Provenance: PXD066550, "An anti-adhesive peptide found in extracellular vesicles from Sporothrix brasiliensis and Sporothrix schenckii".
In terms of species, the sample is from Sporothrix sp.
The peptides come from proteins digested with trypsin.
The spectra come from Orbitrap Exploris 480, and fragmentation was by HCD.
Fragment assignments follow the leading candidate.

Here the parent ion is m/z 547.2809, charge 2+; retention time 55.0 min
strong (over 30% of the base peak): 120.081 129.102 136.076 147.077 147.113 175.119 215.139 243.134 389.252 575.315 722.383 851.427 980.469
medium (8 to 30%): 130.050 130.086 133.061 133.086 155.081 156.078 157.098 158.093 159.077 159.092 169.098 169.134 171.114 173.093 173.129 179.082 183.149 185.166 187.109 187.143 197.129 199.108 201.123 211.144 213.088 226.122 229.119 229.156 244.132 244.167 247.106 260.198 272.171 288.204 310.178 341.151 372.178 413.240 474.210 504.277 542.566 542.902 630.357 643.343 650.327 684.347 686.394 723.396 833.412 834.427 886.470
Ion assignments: 120.08 imm(F) | 158.09 y1-NH3 | 175.12 y1 | 215.14 a2 | 243.13 b2 | 244.13 y4-NH3++ | 288.20 y2 | 372.18 b3 | 389.25 y3 | 504.28 y4 | 575.32 y5 | 722.38 y6 | 833.41 y7-H2O | 851.43 y7 | 980.47 y8
Candidate: LEEFADTLR
Assignment confidence: 99%
Formula: C48H76N12O17
Calculated mass: 1092.5451 Da
Precursor error: +1.9 ppm
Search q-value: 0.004
Specificity: one end was not made by the enzyme